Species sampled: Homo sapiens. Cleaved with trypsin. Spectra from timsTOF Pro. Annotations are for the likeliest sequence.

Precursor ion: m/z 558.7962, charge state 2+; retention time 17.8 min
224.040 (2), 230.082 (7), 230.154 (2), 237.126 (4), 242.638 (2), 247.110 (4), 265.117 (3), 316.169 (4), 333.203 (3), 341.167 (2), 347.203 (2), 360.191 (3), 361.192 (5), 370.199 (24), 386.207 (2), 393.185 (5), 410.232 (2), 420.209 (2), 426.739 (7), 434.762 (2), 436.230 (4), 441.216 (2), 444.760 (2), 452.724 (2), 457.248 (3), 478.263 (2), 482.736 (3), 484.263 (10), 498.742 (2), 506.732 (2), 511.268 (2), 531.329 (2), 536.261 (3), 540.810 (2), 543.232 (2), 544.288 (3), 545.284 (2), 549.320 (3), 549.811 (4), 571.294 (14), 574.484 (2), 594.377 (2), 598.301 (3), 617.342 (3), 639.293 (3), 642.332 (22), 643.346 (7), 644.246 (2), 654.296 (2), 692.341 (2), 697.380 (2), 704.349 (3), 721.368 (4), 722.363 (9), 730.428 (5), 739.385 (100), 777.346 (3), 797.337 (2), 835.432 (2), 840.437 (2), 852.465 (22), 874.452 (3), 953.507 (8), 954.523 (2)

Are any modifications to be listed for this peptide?
Modifications to report: none.

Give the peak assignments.
237.126 = a2, 247.110 = b2-18, 265.117 = b2, 347.203 = y3, 360.191 = b3-18, 361.192 = y7-18(2+), 370.199 = y7(2+), 393.185 = internal-PASH, 426.739 = y8(2+), 457.248 = b4-18, 484.263 = y4, 571.294 = y5, 642.332 = y6, 721.368 = y7-18, 722.363 = y7-17, 739.385 = y7, 835.432 = y8-17, 852.465 = y8, 953.507 = y9

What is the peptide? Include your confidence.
{"YTLPASHATR": 0.99}

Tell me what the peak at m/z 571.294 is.
m/z: 571.294 | Ion: y5 | Description: the last 5 residues (SHATR), charge 1+